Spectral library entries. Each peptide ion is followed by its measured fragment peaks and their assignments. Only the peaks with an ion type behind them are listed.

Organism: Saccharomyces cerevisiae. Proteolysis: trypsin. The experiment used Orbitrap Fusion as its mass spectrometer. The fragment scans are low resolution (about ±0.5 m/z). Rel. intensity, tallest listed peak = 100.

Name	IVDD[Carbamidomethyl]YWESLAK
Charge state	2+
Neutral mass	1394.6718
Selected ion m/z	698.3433
#peak_mz	RA (%)	annotation
213.2	8	b2
218.2	3	y2
328.2	6	b3
331.2	3	y3
418.3	20	y4
500.3	5	b4
547.4	19	y5
548.3	5	y5 isotope
592.4	14	y9²⁺
635.3	4	a5
663.4	12	b5
664.4	4	b5 isotope
689.5	9	parent-H2O²⁺
733.5	35	y6
734.5	11	y6 isotope
849.5	7	b6
896.5	17	y7
897.6	7	y7 isotope
978.5	8	b7
979.5	5	b7 isotope
1068.6	13	y8
1069.6	9	y8 isotope
1178.6	4	b9
1183.6	100	y9
1184.6	50	y9 isotope
1249.6	4	b10
1250.7	3	b10 isotope
1282.6	6	y10
1283.6	3	y10 isotope
ID confidence: 90%

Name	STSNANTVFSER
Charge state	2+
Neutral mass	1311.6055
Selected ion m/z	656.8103
#peak_mz	RA (%)	annotation
391.2	36	y3
443.2	8	b5-H2O
461.2	12	b5
538.3	48	y4
539.3	20	y4 isotope
563.0	23	y10²⁺
648.0	100	parent-H2O²⁺
720.4	8	y6-H2O
738.4	22	y6
739.4	9	y6 isotope
757.3	11	b8-H2O
758.4	12	b8-NH3
852.5	32	y7
853.5	15	y7 isotope
923.5	11	y8
1037.6	10	y9
ID confidence: 99%